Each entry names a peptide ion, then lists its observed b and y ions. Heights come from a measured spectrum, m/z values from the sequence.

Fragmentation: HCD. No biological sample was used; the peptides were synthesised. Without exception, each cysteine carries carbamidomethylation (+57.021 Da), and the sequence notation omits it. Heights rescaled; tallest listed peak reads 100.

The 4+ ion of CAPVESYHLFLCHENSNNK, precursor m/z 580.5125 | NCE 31
147.113 14 y1
232.075 71 b2
261.156 13 y2
329.128 2 b3
375.199 2 y3
421.691 11 y7^2+
462.231 10 y4
472.700 2 b8^2+
501.707 9 y8^2+
504.905 7 y12^3+
558.249 12 y9^2+
559.260 8 y13^3+
576.274 31 y5
588.270 10 y14^3+
631.285 19 y15^3+
631.783 18 y10^2+
659.318 2 b11^2+
664.307 20 y16^3+
688.325 23 y11^2+
696.658 100 y17^3+
705.316 25 y6
720.337 2 y18^3+
756.854 28 y12^2+
807.334 2 b7
838.386 9 y13^2+
842.375 18 y7
881.902 25 y14^2+
929.406 8 b15^2+
946.423 57 y15^2+
972.922 6 b16^2+
995.957 21 y16^2+
1002.406 16 y8
1115.490 11 y9
1262.558 12 y10
1375.642 4 y11

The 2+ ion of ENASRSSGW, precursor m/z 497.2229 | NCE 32
205.097 60 y1
244.093 13 b2
262.119 49 y2
315.130 2 b3
375.680 4 y7^2+
558.263 3 b5
592.284 22 y5
645.295 3 b6
679.316 77 y6
732.327 10 b7
750.353 100 y7
789.349 21 b8
864.396 19 y8

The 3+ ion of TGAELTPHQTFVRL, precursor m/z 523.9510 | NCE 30
159.076 63 b2
230.114 23 b3
288.203 6 y2
359.156 10 b4
387.271 2 y3
450.756 44 y7^2+
472.240 9 b5
499.283 100 y8^2+
534.340 4 y4
549.806 29 y9^2+
606.348 29 y10^2+
635.388 16 y5
670.870 38 y11^2+
706.388 48 y12^2+
734.899 49 y13^2+
763.446 23 y6
900.505 8 y7
997.558 46 y8
1098.605 7 y9

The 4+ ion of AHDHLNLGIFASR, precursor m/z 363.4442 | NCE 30
175.119 26 y1
209.103 5 b2
231.098 2 b4^2+
240.632 7 y4^2+
262.151 43 y2
287.640 4 b5^2+
324.130 3 b3
333.188 100 y3
344.662 57 b6^2+
401.204 15 b7^2+
429.714 41 b8^2+
461.189 14 b4
480.257 39 y4
574.273 9 b5
688.316 21 b6
801.400 4 b7
858.422 35 b8
971.506 3 b9

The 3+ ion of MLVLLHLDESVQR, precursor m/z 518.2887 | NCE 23
245.132 23 b2
344.200 4 b3
489.278 1 y4
492.249 6 y8^2+
548.791 9 y9^2+
605.333 22 y10^2+
618.321 1 y5
654.867 100 y11^2+
711.409 30 y12^2+
733.348 2 y6
846.432 2 y7

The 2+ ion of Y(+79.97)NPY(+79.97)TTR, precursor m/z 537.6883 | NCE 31
175.119 10 y1
276.167 2 y2
358.080 15 b2
359.152 100 y5^2+
377.214 6 y3
416.173 2 y6^2+
620.244 2 y4
717.297 91 y5

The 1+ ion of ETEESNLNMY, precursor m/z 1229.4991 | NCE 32
231.098 50 b2
313.122 56 y2
360.140 66 b3
489.183 31 b4
576.215 31 b5
690.258 41 b6
803.342 100 b7
917.385 23 b8
1048.425 29 b9

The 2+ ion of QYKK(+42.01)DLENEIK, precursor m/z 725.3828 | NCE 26
147.113 54 y1
260.197 80 y2
292.129 22 b2
389.239 5 y3
420.224 5 b3
503.282 32 y4
579.822 100 y9^2+
590.330 15 b4
595.788 26 b9^2+
632.325 28 y5
652.330 11 b10^2+
661.354 42 y10^2+
705.357 7 b5
745.409 55 y6
860.436 82 y7
1030.542 99 y8
1158.636 67 y9
1190.569 18 b9
1303.653 7 b10
1321.700 5 y10

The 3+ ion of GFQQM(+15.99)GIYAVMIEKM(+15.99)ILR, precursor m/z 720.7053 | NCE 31
175.119 41 y1
205.097 43 b2
288.203 7 y2
333.156 25 b3
461.214 11 b4
525.296 20 y8^2+
548.323 23 y4
574.830 20 y9^2+
608.250 7 b5
610.349 27 y10^2+
676.417 23 y5
691.880 100 y11^2+
748.422 18 y12^2+
776.933 89 y13^2+
805.460 45 y6
850.451 66 y14^2+
914.480 39 y15^2+
918.544 34 y7
978.509 16 y16^2+
1049.585 50 y8
1148.653 23 y9
1219.690 25 y10
1382.753 27 y11

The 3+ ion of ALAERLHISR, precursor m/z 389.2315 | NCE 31
175.119 8 y1
185.128 6 b2
256.651 1 y4^2+
262.151 3 y2
375.235 4 y3
391.243 5 y6^2+
455.764 9 y7^2+
491.283 100 y8^2+
512.294 3 y4
541.309 11 b5
547.825 21 y9^2+
625.378 3 y5

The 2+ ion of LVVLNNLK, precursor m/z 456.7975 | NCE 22
213.160 45 b2
312.228 6 b3
350.721 8 y6^2+
400.255 2 y7^2+
488.283 7 y4
601.367 21 y5
700.435 100 y6
799.504 7 y7

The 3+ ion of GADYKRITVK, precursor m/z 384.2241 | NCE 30
129.066 33 b2
147.113 36 y1
244.093 9 b3
246.181 11 y2
308.711 3 y5^2+
347.229 6 y3
372.758 16 y6^2+
453.246 4 b8^2+
454.290 63 y7^2+
511.803 100 y8^2+
547.322 10 y9^2+
616.414 9 y5
744.509 8 y6

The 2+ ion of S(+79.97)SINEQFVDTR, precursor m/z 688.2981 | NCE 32
175.119 10 y1
255.038 4 b2
276.167 100 y2
391.194 38 y3
490.262 30 y4
637.330 64 y5
765.389 52 y6
894.432 54 y7
1008.474 94 y8
1121.559 5 y9

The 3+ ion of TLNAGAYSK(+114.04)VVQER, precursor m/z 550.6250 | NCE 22
175.119 2 y1
215.139 22 b2
304.162 3 y2
329.182 5 b3
400.219 2 b4
432.220 10 y3
436.751 2 y6^2+
480.267 5 y7^2+
531.289 14 y4
560.293 3 b10^2+
561.799 4 y8^2+
597.317 3 y9^2+
625.828 19 y10^2+
630.357 9 y5
661.347 19 y11^2+
718.368 100 y12^2+
774.910 4 y13^2+
872.495 2 y6
959.527 4 y7
1122.590 3 y8